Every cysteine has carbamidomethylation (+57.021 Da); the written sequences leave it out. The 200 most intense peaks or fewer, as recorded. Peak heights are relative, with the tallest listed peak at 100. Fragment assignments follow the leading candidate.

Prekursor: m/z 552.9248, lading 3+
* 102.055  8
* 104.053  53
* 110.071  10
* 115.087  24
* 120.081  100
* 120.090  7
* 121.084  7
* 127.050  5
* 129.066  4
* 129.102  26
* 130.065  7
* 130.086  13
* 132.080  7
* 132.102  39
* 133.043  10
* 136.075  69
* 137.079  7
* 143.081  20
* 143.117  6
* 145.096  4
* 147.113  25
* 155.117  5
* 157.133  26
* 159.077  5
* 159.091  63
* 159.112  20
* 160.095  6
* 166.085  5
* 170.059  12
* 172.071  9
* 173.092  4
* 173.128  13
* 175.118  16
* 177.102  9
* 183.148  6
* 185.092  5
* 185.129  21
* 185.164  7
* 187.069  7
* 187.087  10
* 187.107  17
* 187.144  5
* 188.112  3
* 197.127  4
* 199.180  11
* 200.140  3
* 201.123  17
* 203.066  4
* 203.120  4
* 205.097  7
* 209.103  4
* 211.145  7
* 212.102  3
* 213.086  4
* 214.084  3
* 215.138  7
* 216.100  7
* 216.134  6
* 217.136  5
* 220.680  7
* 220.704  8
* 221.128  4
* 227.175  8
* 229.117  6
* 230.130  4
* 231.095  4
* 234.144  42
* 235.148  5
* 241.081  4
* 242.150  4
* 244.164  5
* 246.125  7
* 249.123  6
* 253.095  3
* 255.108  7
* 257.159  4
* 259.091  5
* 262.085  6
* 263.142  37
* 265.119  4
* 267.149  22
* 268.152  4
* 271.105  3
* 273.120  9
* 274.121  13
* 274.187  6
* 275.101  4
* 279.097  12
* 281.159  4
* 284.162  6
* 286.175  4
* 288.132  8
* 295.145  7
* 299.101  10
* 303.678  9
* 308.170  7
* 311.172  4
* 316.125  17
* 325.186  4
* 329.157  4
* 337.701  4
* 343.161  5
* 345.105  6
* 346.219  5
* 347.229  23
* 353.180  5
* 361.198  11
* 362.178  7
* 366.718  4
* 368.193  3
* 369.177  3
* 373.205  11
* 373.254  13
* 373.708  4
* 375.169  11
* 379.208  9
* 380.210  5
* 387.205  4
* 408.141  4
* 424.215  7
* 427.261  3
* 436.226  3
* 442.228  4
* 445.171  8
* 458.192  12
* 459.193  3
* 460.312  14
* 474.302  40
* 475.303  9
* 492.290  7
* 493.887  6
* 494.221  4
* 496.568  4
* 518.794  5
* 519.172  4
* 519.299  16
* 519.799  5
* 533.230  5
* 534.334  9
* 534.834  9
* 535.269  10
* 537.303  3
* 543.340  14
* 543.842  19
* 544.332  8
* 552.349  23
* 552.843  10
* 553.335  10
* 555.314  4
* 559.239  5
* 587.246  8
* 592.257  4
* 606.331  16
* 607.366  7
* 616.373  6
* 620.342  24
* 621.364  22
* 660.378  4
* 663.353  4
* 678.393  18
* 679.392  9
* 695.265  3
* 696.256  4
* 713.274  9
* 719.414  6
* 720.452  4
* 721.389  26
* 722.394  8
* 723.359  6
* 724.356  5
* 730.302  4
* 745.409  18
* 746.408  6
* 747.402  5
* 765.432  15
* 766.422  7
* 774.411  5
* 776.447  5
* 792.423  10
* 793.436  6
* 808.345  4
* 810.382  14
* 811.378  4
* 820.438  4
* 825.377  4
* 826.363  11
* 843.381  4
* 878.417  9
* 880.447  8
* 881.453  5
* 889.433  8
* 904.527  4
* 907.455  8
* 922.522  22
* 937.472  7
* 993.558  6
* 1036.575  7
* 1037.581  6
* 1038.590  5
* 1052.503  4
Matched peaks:
- imm. E, 102.055
- a2+, 115.087
- y1-H2O+, 129.102
- y1-NH3+, 130.086
- imm. C(cam), 133.043
- imm. Y, 136.075
- imm. Y isotope, 137.079
- b2+, 143.081
- y1+, 147.113
- imm. W, 159.091
- imm. W isotope, 160.095
- y2-H2O+, 216.134
- y2+, 234.144
- y2+ isotope, 235.148
- b3+, 329.157
- y3+, 347.229
- y6++, 361.198
- int. TCL, 375.169
- int. CLI, 387.205
- int. EYD, 408.141
- int. WEE, 445.171
- y4+, 460.312
- b5+, 587.246
- y5+, 620.342
- y6+, 721.389
- y6+ isotope, 722.394
- y7-H2O+, 774.411
- y7+, 792.423
- y8+, 907.455
- y9-H2O+, 1052.503
Call: AAWEEYDATCLISK
Confidence: very high
Competing matches: nothing close
Modifications: only the fixed ones
Chemical formula: C73H109N17O25S
Calculated mass: 1655.7501 Da
Precursor error: +1.5 ppm
Intensity explained: 25%
Bonds covered: 11 of 13
Order not fixed by the main ion series: none

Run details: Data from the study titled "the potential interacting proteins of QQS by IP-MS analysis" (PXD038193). Sample: Arabidopsis thaliana. Sample details: material: anthers; time: flower stage 12-15; genotype: QQS overexpression (35S:QQS-Flag); extract: anti-FLAG immunoprecipitation. The peptides result from digestion with trypsin. MS/MS on LTQ, fragmentation by HCD.